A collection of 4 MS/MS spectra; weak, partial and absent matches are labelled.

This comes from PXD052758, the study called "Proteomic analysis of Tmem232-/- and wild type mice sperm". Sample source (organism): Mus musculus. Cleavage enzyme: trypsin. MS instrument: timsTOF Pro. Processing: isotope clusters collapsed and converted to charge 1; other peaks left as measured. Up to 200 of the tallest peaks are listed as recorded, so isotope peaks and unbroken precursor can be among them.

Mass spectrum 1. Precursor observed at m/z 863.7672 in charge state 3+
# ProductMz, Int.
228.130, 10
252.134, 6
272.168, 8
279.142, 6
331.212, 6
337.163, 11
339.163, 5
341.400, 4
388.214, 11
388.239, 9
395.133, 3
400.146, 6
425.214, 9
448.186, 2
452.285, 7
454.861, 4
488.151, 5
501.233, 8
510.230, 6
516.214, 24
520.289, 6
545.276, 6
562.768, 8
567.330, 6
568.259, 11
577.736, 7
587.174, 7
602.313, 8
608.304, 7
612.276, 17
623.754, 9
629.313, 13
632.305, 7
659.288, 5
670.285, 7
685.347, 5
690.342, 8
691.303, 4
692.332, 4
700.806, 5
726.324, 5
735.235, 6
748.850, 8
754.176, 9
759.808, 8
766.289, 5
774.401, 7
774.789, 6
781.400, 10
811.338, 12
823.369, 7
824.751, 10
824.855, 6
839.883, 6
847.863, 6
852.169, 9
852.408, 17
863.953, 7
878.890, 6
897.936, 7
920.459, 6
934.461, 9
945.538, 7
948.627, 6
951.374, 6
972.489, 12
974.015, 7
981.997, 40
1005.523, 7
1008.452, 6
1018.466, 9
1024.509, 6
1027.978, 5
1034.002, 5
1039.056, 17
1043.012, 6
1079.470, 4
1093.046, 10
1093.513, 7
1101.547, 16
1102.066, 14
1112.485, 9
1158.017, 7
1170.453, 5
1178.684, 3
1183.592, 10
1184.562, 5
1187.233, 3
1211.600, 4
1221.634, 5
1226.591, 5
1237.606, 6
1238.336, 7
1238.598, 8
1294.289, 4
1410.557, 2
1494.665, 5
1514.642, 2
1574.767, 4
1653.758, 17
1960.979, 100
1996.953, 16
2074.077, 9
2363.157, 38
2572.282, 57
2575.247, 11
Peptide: QVC[Carbamidomethyl]QLPGLFC[Carbamidomethyl]YAQHIASIDGRR (confidence 60%); or another sequence or form (confidence 40%)
Fragment matches:
y(2)	331.212
y(3)	388.239
y(4) 2+	252.134
y(17)	1960.979
y(18)	2074.077
b(2)	228.130
b(4)	516.214
b(5)	629.313
b(19) 2+	1101.547
y(12)-NH3 2+	685.347
y(17)-NH3 2+	972.489
y(19)-NH3 2+	1093.046
b(5)-NH3	612.276
internal AQH	337.163

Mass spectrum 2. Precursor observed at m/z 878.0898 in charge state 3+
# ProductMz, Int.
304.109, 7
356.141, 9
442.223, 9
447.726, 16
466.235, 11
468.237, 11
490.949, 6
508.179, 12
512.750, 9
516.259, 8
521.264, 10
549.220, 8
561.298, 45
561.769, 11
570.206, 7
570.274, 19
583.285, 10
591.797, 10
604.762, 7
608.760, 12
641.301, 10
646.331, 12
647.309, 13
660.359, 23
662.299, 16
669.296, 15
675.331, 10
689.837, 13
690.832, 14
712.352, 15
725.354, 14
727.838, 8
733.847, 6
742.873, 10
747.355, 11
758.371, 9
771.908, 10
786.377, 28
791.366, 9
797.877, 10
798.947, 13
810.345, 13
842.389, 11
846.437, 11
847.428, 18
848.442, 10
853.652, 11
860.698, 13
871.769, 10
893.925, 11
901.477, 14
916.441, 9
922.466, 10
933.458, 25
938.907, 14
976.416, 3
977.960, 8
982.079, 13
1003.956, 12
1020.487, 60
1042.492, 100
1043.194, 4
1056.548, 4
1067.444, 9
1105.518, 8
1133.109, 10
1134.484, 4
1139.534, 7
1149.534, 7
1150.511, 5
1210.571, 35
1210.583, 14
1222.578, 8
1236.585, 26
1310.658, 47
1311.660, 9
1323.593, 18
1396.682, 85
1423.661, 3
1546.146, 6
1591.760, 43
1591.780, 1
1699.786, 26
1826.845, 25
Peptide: VGHYSLEQQPAVSSESSGEVGSLER (confidence 99%)
Error: +2.4 ppm
Species: Mus musculus
Fragment matches:
y(5)	561.298
y(6)	660.359
y(8)	846.437
y(9)	933.458
y(10)	1020.487
y(11)	1149.534
y(12)	1236.585
y(13)	1323.593
y(13) 2+	662.299
y(15) 2+	747.355
b(7)	786.377
b(9)	1042.492
b(10)	1139.534
b(10) 2+	570.274
b(11)	1210.583
b(13)	1396.682
b(16)	1699.786
b(17) 2+	893.925
y(9)-NH3	916.441
b(9)-H2O 2+	512.750
b(10)-NH3 2+	561.769
b(12)-H2O 2+	646.331
b(13)-H2O 2+	689.837
b(14)-NH3 2+	733.847
b(15)-H2O 2+	797.877

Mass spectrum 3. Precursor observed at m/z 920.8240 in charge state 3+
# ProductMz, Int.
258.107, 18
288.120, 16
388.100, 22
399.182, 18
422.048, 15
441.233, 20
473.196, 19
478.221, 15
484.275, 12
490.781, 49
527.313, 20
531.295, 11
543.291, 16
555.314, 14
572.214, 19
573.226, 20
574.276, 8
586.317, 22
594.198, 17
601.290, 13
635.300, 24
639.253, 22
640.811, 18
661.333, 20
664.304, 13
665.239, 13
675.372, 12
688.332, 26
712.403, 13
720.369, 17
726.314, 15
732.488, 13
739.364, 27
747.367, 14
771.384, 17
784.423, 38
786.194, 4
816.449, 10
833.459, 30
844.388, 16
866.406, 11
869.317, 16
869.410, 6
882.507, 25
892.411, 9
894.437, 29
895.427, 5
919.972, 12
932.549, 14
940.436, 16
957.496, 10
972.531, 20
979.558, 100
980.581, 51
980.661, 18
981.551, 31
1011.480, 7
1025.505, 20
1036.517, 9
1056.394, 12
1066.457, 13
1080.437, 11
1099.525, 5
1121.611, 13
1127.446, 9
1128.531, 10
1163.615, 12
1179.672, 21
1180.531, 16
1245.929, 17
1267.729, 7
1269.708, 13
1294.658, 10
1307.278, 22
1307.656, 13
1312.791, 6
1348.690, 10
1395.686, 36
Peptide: GAEILADTFKDYAVSTVPVADSLHLK (confidence 90%)
Error: +4.3 ppm
Species: Mus musculus
Fragment matches:
y(6)	712.403
y(8)	882.507
y(9)	979.558
y(11)	1179.672
b(3)	258.107
b(5)	484.275
b(6)	555.314
b(8)	771.384
b(13)	1395.686
b(25) 2+	1307.656
y(10)-NH3 2+	531.295
b(14)-NH3 2+	739.364
internal ADT	288.120

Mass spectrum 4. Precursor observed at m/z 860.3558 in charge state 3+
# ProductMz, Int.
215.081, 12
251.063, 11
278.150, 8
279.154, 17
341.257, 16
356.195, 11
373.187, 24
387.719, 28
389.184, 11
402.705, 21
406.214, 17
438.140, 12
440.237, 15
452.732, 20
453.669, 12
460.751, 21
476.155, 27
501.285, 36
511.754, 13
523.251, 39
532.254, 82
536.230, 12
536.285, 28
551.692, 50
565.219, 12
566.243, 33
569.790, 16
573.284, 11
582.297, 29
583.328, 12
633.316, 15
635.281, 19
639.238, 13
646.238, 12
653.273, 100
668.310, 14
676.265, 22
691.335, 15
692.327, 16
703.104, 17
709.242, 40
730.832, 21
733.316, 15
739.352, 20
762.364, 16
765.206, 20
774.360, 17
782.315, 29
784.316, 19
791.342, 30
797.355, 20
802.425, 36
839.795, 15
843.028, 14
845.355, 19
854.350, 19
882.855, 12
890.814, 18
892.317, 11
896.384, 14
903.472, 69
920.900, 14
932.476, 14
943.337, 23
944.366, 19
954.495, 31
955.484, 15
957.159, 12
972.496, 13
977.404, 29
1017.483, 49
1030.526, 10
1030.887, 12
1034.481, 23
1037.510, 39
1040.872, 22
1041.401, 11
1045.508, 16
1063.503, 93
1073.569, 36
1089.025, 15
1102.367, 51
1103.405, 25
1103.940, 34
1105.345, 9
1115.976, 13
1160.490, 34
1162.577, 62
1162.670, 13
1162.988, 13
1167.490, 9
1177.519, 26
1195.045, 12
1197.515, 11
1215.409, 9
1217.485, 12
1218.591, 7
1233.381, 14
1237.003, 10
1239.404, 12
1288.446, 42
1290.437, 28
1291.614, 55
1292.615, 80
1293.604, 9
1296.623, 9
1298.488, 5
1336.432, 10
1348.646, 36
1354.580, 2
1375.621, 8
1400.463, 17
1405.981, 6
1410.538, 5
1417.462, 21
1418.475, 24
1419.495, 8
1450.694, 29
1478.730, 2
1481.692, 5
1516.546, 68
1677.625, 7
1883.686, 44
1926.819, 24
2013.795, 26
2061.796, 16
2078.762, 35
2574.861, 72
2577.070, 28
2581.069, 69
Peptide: C[Carbamidomethyl]VLKPGFTC[Carbamidomethyl]VEGEC[Carbamidomethyl]C[Carbamidomethyl]ESC[Carbamidomethyl]QMK (confidence 99%)
Error: +0.1 ppm
Species: Mus musculus
Fragment matches:
y(2)	278.150
y(3)	406.214
y(4)	566.243
y(5)	653.273
y(6)	782.315
y(8)	1102.367
y(8) 2+	551.692
y(10)	1288.446
y(11)	1417.462
y(11) 2+	709.242
y(12)	1516.546
y(17)	2078.762
y(18) 2+	1103.940
y(19) 2+	1160.490
b(3)	373.187
b(4)	501.285
b(7)	802.425
b(8)	903.472
b(9)	1063.503
b(9) 2+	532.254
b(10)	1162.577
b(11)	1291.614
b(12)	1348.646
b(13) 2+	739.352
b(16)	1926.819
b(17)	2013.795
y(3)-NH3	389.184
y(11)-NH3	1400.463
y(17)-H2O 2+	1030.887
b(9)-H2O	1045.508
b(9)-H2O 2+	523.251
b(10)-NH3 2+	573.284
b(13)-NH3 2+	730.832
prec-H2O 3+	854.350
internal VLK	341.257
b(11) iso1	1292.615
y(11) iso1	1418.475